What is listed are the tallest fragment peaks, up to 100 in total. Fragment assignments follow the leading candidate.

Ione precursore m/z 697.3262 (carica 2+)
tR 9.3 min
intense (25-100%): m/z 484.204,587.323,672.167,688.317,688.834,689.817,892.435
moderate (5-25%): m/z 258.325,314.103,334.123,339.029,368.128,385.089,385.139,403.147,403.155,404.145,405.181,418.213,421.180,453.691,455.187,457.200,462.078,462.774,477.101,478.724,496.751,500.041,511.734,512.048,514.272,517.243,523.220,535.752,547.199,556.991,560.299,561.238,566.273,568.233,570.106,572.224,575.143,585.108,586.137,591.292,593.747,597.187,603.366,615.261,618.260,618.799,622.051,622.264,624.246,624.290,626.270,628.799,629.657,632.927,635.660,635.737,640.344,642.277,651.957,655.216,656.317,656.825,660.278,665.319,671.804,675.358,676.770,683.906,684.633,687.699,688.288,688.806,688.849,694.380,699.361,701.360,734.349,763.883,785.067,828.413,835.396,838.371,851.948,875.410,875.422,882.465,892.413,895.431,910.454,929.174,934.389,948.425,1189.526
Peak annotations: 587.32 is y5 | 734.35 is y6 | 835.40 is y7 | 418.21 is y7^2 | 892.44 is y8 | 403.15 is b4 | 660.28 is b7 | 624.29 is b12^2 | 875.41 is y8-NH3 | 385.14 is b4-H2O | 484.20 is b5-H2O | 642.28 is b7-H2O | 665.32 is p-CH4SO^2 | 688.32 is p-H2O^2 | 688.81 is p-NH3^2 | 405.18 is int. VGTM[+15.9949]
Candidate: ADESVGTM[+15.9949]GNRLQ
Assignment confidence: very high
Alternatives: none
Calculated monoisotopic mass: 1392.6303 Da; Mass error: +5.4 ppm; Matched intensity: 26%; Protein match: Fructose-bisphosphate aldolase B (Aldob, Q91Y97); Protein positions: 33-45; Neutral mass: 1392.638 Da; Residues the ladder does not order: A1-S4, G9-L12

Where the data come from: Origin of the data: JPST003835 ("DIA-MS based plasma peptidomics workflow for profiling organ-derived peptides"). The sample is from Mus musculus. Recorded for this sample: material: liver; extract: endogenous peptide extract. Keep in mind that nobody digested this sample with a protease before measuring it. The mass spectrometer was timsTOF HT.